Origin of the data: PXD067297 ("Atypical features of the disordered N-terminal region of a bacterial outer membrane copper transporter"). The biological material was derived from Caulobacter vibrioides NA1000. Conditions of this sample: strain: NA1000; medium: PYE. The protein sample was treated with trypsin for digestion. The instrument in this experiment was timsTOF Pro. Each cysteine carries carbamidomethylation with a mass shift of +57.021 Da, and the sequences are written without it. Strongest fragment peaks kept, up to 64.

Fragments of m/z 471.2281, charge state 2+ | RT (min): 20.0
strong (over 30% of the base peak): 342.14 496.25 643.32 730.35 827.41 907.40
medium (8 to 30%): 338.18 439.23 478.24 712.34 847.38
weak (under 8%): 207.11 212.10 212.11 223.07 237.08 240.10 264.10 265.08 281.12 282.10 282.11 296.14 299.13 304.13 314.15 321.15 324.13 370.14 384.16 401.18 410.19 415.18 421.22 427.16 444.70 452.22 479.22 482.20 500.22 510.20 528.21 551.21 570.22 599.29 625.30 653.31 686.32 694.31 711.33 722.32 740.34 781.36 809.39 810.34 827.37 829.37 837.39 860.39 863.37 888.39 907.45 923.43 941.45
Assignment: NPSFGTYR
Posterior probability: 0.99
Elemental formula: C42H60N12O13
Bond coverage: 6 of 7
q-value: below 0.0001
Order taken from the database: Y7-R8
Fragment matches:
y(4) 496.25
y(6) 730.35
y(5) 643.32
y(7) 827.41
y(2) 338.18
y(3) 439.23
y(6)-H2O 712.34
y(4)-H2O 478.24
y(2)-NH3 321.15
y(4)-NH3 479.22
b(3)-H2O 281.12
b(3)-NH3 282.11
y(7)-H2O 809.39
y(3)-H2O 421.22
b(2) 212.10
b(3) 299.13
p 941.45